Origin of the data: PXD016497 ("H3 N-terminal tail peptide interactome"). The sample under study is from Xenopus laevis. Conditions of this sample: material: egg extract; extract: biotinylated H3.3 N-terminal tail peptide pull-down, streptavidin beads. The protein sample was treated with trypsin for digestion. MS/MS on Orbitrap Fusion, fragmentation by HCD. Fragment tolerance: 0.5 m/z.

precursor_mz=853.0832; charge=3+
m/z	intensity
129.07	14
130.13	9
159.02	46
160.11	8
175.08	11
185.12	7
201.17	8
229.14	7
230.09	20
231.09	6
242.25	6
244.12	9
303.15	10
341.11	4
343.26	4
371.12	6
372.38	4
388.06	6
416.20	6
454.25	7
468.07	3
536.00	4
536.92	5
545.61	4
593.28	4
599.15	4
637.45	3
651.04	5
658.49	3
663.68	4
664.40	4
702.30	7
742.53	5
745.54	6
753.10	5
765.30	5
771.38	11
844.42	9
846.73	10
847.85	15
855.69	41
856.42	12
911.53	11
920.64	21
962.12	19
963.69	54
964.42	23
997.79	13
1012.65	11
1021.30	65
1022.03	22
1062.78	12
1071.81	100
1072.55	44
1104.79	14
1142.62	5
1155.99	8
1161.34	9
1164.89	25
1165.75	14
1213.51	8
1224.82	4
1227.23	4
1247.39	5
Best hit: DNWTDSEGYYRVNIGEILEKR
Confidence in the match: almost certain, 99%
Mass error: +1.3 ppm
Explained intensity: 49%
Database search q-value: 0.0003
Observed mass: 2556.228 Da
Residues the ladder does not order: D1-N2, S6-E7, G8-Y9, Y10-I14, G15-E16, I17-E19
Labelled peaks: y_18^2+ 1071.81, y_17^2+ 1021.30, y_16^2+ 963.69, imm(W) 159.02, y_14^2+ 855.69, y_19^2+ 1164.89, b_2 230.09, y_1 175.08, y_2 303.15, y_7 844.42, b_10-H2O or y_20-NH3^2+ 1213.51, b_6-NH3 702.30, a_3 388.06, y_12^2+ 745.54, b_3 416.20, y_5 658.49